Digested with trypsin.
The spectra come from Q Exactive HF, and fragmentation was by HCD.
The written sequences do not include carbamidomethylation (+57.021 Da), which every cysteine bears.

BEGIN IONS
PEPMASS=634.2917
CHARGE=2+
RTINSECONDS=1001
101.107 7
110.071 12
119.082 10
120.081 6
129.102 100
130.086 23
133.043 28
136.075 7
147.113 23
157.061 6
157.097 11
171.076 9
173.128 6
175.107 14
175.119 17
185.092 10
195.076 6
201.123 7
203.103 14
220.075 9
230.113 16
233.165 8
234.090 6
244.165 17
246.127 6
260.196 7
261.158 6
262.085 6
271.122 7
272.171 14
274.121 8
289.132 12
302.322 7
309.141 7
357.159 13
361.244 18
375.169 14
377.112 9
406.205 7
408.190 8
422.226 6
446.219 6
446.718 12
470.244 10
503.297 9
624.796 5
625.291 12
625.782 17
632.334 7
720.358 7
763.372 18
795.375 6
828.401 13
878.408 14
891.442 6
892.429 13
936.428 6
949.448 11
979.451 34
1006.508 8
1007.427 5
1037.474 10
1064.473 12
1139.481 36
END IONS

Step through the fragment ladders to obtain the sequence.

The neutral mass is 1266.569 Da for the 2+ precursor at m/z 634.2917.

Beginning at water plus a proton (19.018), read the y ions from the C-terminus:
y1 175.119: +156.101 = R
y? 503.297: +328.178 = a stretch that the mass alone does not identify
y? 632.334: +129.037 = E
y? 763.372: +131.038 = M
y? 878.408: +115.036 = D
y? 979.451: +101.043 = T
y? 1139.481: +160.030 = C(+57.02)
From the end of the y ladder to the whole peptide (MH+): 128.10 = K

What the steps support is KCTDME<gap 328.178>R; they leave the rest open.

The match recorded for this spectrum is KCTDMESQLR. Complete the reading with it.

SQL accounts for the 328.178 gap (calc. 328.175).
Total: 1266.570 Da calculated, 1266.569 Da from the precursor.

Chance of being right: 99%
Marked peaks: a1 (101.107), Imm-C(cam) (133.043), y1 (175.119), b2-H2O (271.122), b2 (289.132), CTD internal (377.112), y4 (503.297), precursor-H2O++ (625.291), precursor-NH3++ (625.782), y5 (632.334), y6 (763.372), y7 (878.408), y8 (979.451), y9 (1139.481)